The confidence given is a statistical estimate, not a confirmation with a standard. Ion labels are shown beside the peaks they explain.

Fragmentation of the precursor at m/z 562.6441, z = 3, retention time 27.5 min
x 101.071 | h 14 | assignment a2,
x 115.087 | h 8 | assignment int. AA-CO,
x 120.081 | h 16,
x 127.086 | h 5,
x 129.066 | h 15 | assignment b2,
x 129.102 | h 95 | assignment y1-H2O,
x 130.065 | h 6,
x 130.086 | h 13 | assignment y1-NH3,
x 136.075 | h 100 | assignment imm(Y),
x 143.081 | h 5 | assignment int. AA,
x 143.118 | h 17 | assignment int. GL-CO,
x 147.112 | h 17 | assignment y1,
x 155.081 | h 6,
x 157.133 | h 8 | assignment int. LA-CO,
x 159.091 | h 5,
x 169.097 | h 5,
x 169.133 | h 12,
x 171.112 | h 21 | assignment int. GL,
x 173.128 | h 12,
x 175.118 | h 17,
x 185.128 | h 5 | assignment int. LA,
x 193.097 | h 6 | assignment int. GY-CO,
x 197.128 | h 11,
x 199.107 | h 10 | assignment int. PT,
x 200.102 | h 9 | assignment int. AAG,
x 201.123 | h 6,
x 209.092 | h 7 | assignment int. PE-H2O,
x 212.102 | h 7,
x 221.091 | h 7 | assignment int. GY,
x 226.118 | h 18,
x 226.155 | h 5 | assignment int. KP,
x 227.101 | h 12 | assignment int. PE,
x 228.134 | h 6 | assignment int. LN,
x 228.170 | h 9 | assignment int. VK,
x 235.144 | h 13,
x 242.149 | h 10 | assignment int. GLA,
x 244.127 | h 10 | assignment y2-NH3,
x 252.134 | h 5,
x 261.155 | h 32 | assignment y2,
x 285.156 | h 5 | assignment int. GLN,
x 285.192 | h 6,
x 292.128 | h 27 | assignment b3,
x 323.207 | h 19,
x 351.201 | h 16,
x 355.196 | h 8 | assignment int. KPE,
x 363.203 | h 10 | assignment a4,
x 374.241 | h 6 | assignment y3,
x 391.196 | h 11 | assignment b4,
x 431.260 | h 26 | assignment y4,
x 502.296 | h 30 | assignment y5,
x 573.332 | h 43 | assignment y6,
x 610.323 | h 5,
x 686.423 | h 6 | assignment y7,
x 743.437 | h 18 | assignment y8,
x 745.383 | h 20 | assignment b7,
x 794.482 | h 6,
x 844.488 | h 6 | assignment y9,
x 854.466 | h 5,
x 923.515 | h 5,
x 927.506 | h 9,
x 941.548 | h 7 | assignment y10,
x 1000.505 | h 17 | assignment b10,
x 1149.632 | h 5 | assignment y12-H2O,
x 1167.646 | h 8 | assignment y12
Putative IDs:
#1 AGYVKPEPTGLAAGLNK, 99%
Mass error: -2.6 ppm
Matched intensity: 76%
Bond coverage: 14 of 16
Measured neutral mass: 1684.910 Da

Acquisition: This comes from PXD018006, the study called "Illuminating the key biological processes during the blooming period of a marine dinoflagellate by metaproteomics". Sample source (organism): Prorocentrum donghaiense. Experimental condition: material: cells (field phytoplankton); setting: coastal sea, dinoflagellate bloom area; extract: tryptic peptides, high-pH reversed-phase fraction. The protease used was trypsin. Spectra were acquired by HCD fragmentation; the instrument was Q Exactive HF.